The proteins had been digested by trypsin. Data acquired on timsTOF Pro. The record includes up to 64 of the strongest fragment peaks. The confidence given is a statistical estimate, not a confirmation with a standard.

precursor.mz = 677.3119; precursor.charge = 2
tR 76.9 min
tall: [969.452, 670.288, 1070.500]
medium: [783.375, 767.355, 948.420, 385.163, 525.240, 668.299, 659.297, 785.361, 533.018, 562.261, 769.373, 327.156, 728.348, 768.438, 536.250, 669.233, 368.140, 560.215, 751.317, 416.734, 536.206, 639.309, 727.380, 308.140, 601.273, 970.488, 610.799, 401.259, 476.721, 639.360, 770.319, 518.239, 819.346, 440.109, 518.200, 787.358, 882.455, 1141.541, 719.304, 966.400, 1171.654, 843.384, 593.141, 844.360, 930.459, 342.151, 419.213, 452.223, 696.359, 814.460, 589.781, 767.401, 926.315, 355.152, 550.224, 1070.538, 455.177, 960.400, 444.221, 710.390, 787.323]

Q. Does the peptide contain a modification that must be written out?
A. No reportable modification.

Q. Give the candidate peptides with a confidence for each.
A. DPATWLSMMSSK (99%)

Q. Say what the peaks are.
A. 452.223 y4, 476.721 y8-NH3 2+, 518.239 int. WLSM, 562.261 y10-H2O 2+, 610.799 y11-H2O 2+, 668.299 parent-H2O 2+, 670.288 y6, 783.375 y7, 969.452 y8, 1070.500 y9, 1141.541 y10

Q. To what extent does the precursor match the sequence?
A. Theoretical m/z = 677.3125, thus error = -0.9 ppm.

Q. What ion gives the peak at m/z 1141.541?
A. m/z 1141.541: y10, the last 10 residues (ATWLSMMSSK), charge 1+.

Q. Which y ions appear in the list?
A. y4, y6, y7, y8, y9 and y10.